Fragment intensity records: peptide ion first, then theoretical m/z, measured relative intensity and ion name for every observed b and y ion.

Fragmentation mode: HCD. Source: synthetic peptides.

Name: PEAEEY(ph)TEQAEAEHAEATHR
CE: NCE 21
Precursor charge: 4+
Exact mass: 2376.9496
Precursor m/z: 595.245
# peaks
1157.403, 200 = b9; 1029.345, 1801 = b8; 900.302, 1899 = b7; 799.255, 2200 = b6; 790.358, 600 = y14^2;
739.835, 1500 = y13^2; 675.313, 7900 = y12^2; 611.284, 10000 = y11^2; 575.765, 5498 = y10^2; 556.225, 1200 = b5;
527.241, 800 = y14^3; 511.244, 1200 = y9^2; 493.559, 700 = y13^3; 475.726, 200 = y8^2; 450.545, 2500 = y12^3;
427.182, 200 = b4; 298.140, 200 = b3; 175.119, 100 = y1
$$$$

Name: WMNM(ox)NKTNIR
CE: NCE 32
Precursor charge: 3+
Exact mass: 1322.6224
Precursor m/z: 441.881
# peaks
1006.510, 370 = y8; 892.467, 555 = y7; 745.432, 3333 = y6; 631.389, 2407 = y5; 569.279, 4443 = y9^2;
503.759, 3147 = y8^2; 503.294, 10000 = y4; 446.737, 2593 = y7^2; 402.246, 3518 = y3; 373.219, 741 = y6^2;
318.127, 370 = b2; 316.198, 370 = y5^2; 288.203, 1482 = y2; 175.119, 5742 = y1
$$$$

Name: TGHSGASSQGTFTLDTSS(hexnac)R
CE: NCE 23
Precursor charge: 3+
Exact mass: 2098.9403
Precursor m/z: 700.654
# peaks
1447.645, 1000 = b15; 1219.534, 800 = b13; 1129.537, 1200 = y8; 1118.486, 1300 = b12; 982.469, 4099 = y7;
971.418, 3000 = b11; 881.421, 4099 = y6; 813.349, 3301 = b9; 768.337, 10000 = y5; 724.326, 1100 = b15^2;
685.290, 1100 = b8; 666.813, 800 = b14^2; 653.310, 1100 = y4; 610.271, 3601 = b13^2; 598.258, 1000 = b7;
559.747, 2400 = b12^2; 552.262, 1300 = y3; 511.226, 2300 = b6; 486.212, 3401 = b11^2; 465.230, 900 = y2;
407.178, 1200 = b9^2; 383.167, 2500 = b4; 296.135, 2700 = b3
$$$$

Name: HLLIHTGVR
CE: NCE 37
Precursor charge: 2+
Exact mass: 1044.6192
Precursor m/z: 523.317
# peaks
908.568, 3899 = y8; 795.484, 10000 = y7; 682.399, 3601 = y6; 569.315, 3101 = y5; 477.318, 300 = b4;
454.787, 200 = y8^2; 432.257, 1000 = y4; 398.245, 100 = y7^2; 364.234, 1700 = b3; 341.703, 200 = y6^2;
331.209, 400 = y3; 285.161, 500 = y5^2; 251.150, 7300 = b2; 175.119, 2000 = y1
$$$$

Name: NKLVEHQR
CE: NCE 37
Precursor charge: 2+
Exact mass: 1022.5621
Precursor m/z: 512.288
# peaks
781.432, 10000 = y6; 668.347, 9600 = y5; 569.279, 3999 = y4; 455.267, 600 = y7^2; 440.236, 2700 = y3;
356.229, 1700 = b3; 303.178, 600 = y2; 243.145, 2100 = b2; 175.119, 2700 = y1
$$$$